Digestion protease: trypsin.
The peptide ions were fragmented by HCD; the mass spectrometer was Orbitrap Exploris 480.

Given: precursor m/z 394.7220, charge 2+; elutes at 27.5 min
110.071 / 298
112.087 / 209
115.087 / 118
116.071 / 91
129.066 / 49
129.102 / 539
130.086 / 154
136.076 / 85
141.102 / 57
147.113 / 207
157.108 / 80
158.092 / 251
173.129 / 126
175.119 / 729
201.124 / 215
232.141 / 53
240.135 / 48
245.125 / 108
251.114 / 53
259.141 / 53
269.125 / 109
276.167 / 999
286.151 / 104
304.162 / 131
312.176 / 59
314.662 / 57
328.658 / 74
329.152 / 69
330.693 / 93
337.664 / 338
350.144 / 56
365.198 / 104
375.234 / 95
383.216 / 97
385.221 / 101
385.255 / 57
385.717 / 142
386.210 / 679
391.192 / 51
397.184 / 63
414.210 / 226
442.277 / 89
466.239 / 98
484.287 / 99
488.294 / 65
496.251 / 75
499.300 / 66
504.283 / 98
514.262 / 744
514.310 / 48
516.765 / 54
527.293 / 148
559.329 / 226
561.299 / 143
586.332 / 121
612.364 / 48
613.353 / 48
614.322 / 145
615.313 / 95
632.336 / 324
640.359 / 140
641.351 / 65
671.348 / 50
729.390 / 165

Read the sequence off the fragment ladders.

Taking the precursor at m/z 394.7220 with its charge of 2+, we get a neutral mass of 787.429 Da.

For the y series, read from the C-terminus and start from water plus a proton (19.018):
y1 175.119: +156.101 = R
y3 375.234: +200.115 = a gap consistent with L/I + S, or T + V
y4 504.283: +129.049 = E
y5 561.299: +57.016 = G
y6 632.336: +71.037 = A
MH+ minus the last y ion: 156.10 = R

The b ions, taken from the N-terminus, build up from a proton (1.007):
b? 414.210: +413.203 = a stretch that the mass alone does not identify
b? 527.293: +113.083 = L/I
b? 614.322: +87.029 = S
Beyond the last b ion, up to the whole peptide (MH+, less water): 156.10 = R

Match = RAGELSR, mass (calc.) = 787.430 Da. The masses do not tell L from I, so that choice is not read from the ladders.

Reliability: 0.99
Labelled peaks: [(112.087, "immonium R-NH3"), (157.108, "y1-H2O"), (158.092, "y1-NH3"), (175.119, "y1"), (245.125, "y2-NH3"), (375.234, "y3"), (385.717, "precursor-H2O++"), (386.210, "precursor-NH3++"), (397.184, "b4-NH3"), (414.210, "b4"), (499.300, "a5"), (504.283, "y4"), (527.293, "b5"), (561.299, "y5"), (586.332, "a6"), (614.322, "b6"), (615.313, "y6-NH3"), (632.336, "y6")]